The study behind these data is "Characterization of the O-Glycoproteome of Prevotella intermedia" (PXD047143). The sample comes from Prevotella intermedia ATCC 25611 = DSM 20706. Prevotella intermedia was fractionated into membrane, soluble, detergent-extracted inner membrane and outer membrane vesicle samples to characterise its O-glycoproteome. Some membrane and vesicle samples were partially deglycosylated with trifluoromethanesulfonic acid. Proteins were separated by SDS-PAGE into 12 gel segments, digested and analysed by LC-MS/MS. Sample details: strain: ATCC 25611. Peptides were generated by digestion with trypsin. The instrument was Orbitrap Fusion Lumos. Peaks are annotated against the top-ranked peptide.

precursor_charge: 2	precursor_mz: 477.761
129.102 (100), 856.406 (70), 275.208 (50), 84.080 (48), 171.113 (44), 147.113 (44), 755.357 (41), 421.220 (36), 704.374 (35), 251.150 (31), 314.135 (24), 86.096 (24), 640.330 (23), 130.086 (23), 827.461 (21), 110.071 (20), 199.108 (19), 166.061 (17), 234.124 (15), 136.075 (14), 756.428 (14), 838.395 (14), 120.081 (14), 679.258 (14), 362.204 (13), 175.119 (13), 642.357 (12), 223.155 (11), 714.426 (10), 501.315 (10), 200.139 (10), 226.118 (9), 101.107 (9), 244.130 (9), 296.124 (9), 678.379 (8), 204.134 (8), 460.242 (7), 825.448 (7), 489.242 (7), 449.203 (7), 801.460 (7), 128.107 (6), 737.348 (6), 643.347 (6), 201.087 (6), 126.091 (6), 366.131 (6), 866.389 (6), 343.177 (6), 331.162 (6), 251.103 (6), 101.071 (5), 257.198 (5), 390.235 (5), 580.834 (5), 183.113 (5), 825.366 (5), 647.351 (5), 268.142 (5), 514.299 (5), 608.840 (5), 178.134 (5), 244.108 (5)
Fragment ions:
* 147.113 = y1
* 362.204 = y3
* 647.351 = y5
* 704.374 = y6
* 421.220 = y7^2
* 251.150 = b2
* 129.102 = y1-H2O
* 130.086 = y1-NH3
* 223.155 = a2
* 343.177 = GWV internal
* 84.080 = immonium K-NH3
* 86.096 = immonium L/I
* 101.071 = immonium Q
* 101.107 = immonium K
* 110.071 = immonium H
Peptide: LHGWVSQK (prob. 99%)
Molecular formula: C44H67N13O11 | Intensity explained: 39% | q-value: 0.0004 | Measured neutral mass: 953.507 Da | Order taken from the database: W4-V5, S6-Q7